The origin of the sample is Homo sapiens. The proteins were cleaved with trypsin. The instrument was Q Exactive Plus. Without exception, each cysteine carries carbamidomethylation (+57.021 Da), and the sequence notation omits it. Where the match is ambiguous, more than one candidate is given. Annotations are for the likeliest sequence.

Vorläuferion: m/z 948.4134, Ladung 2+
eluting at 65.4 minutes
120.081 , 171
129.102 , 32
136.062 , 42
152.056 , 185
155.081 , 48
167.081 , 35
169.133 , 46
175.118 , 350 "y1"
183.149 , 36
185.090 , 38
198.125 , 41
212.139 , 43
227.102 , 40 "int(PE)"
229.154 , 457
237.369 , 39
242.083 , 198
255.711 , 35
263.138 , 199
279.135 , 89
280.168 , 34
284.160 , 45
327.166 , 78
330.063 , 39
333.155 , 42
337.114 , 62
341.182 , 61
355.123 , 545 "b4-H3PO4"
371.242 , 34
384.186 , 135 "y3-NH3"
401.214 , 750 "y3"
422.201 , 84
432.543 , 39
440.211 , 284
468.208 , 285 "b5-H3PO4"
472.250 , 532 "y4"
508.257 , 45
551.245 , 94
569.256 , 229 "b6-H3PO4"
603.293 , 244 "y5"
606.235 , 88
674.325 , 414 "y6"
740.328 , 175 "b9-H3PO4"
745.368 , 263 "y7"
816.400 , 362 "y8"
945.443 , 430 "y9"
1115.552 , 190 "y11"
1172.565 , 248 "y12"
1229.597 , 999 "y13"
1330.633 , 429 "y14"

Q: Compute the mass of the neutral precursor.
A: 1894.812 Da = 2 × (m/z − 1.00728).

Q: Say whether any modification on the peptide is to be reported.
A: Yes, modified as follows: acetylation on the N-terminus and phosphorylation on S4.

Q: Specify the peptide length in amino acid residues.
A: It has 19 residues.

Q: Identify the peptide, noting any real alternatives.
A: [Acetyl]-ADGS[Phospho]LTGGGLEAAAMAPER (almost certain)

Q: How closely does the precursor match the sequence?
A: The calculated m/z comes out at 948.4139, for an error of -0.5 ppm.

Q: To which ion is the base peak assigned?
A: m/z 1229.597 represents y13, namely the last 13 residues (GGGLEAAAMAPER), charge 1+.

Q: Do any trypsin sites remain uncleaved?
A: Zero.